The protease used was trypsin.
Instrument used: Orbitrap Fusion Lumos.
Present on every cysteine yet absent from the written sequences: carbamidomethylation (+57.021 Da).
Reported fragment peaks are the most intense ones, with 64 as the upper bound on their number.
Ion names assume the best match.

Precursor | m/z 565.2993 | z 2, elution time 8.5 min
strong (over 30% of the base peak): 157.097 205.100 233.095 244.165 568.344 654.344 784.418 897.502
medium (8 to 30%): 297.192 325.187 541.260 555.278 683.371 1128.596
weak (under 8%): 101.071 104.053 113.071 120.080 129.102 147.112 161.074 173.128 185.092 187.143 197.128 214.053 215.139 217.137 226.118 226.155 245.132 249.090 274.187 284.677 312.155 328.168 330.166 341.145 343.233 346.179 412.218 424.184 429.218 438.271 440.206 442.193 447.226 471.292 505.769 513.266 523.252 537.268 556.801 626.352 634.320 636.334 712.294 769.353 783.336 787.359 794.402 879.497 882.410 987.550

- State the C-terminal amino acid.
  It is lysine (K).

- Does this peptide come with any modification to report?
  The answer is no.

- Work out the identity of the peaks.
  y1 +K	147.11
y2 +P	244.17
y3 +V	343.23
y5 +GA	471.29
y6 +P	568.34
y6++	284.68
y7 +D	683.37
y8 +T	784.42
y9 +L	897.50
b2 +TM	233.10
b3 +L	346.18
b4 +T	447.23
b8	787.36
y1-H2O	129.10
y2-H2O	226.16
y9-H2O	879.50
y10-H2O++	505.77
b3-H2O	328.17
b4-H2O	429.22
b8-H2O	769.35
a2	205.10
LT-CO internal	187.14
VP internal	197.13
LT internal	215.14
ML-CO internal	217.14
PGA internal	226.12
ML internal	245.13
LTD-H2O internal	312.16
PGAV internal	325.19
LTD internal	330.17
DPGA internal	341.15
immonium M	104.05

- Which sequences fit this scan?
  1) TMLTDPGAVPK | 0.99